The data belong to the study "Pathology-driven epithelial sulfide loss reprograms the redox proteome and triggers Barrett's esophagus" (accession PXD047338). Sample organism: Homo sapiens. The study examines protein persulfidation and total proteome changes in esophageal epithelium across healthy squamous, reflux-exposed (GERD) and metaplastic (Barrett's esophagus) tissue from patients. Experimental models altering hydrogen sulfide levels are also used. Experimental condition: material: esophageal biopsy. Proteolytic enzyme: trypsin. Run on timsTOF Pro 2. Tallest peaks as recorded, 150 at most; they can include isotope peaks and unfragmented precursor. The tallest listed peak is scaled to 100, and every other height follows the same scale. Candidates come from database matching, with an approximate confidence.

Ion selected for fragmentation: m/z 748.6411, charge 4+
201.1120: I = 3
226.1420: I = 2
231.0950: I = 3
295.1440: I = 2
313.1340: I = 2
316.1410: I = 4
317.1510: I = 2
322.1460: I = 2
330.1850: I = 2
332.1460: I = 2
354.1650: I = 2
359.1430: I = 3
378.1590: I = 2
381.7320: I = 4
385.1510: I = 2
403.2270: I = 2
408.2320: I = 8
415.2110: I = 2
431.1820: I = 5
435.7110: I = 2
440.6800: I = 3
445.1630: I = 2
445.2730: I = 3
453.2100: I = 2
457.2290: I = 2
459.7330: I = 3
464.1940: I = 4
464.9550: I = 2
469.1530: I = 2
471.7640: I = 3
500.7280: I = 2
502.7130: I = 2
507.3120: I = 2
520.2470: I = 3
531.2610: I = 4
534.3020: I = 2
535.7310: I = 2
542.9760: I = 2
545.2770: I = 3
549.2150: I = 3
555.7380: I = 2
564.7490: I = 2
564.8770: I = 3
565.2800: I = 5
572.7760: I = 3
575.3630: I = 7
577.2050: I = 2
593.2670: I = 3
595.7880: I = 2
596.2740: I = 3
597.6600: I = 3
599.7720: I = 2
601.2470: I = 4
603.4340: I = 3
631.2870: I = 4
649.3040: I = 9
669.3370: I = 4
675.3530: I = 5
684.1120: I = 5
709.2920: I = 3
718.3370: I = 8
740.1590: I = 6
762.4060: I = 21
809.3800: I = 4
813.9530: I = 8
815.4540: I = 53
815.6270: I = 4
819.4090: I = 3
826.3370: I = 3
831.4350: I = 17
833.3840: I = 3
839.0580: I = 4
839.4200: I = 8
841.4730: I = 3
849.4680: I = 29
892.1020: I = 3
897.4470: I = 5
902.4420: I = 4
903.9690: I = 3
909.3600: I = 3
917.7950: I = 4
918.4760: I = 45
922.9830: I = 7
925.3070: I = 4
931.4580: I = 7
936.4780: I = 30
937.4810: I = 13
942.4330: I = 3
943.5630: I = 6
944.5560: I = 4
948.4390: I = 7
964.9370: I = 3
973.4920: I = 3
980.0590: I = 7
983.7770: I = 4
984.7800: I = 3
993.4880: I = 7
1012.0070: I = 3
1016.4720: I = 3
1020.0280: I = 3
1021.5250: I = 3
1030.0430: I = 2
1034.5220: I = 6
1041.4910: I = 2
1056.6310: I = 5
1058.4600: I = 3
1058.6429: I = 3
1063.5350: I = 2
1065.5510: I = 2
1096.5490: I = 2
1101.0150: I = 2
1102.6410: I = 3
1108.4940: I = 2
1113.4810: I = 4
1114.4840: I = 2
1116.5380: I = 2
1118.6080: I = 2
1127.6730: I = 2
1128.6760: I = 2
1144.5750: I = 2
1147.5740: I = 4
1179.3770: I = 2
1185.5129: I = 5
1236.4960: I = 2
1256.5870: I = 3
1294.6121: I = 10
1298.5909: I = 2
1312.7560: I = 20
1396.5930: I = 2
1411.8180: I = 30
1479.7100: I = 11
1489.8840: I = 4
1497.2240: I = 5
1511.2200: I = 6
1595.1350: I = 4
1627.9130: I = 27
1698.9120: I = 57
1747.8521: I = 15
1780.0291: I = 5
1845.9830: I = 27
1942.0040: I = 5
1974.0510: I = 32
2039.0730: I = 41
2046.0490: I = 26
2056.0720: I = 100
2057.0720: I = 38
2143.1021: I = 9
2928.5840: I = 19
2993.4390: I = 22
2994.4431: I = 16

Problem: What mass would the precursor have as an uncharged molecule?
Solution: M = (m/z − 1.00728) × 4 = 2990.535 Da.

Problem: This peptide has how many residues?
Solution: 28 residues in total.

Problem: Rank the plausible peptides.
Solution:
1) VPHSLDLSSPNM[+15.9949]ANTVNAALKPLETLSR (0.99)

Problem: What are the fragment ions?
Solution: int(ET) 231.0950, int(PHS) 322.1460, y7++ 408.2320, b9-H2O++ 459.7330, b5 534.3020, y15+++ 542.9760, b11-H2O++ 565.2800, b7 762.4060, y15++ 813.9530, y7 815.4540, b8-H2O 831.4350, b24+++ 839.4200, y16++ 849.4680, b9-H2O 918.4760, y17++ 922.9830, b9 936.4780, b9 isotope 937.4810, y8 943.5630, b20-NH3++ 1016.4720, y19-NH3++ 1020.0280, y9 1056.6310, y20-NH3++ 1063.5350, y10 1127.6730, y10 isotope 1128.6760, b11 1147.5740, b12 1294.6121, y12 1312.7560, y13 1411.8180, b14 1479.7100, y18-NH3 1942.0040, y19-NH3 2039.0730, y19 2056.0720, y19 isotope 2057.0720, y20 2143.1021

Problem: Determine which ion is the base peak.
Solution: m/z 2056.0720 is identified as y19, representing the last 19 residues (PNMANTVNAALKPLETLSR), charge 1+.

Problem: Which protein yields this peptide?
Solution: E3 ubiquitin-protein ligase HUWE1 (HUWE1, Q7Z6Z7), residues 2228 to 2255.

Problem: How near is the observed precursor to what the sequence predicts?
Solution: That is an error of -4.8 ppm, since the calculated m/z is 748.6447.

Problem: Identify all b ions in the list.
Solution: b5, b7, b9, b11, b12, b14 and b24.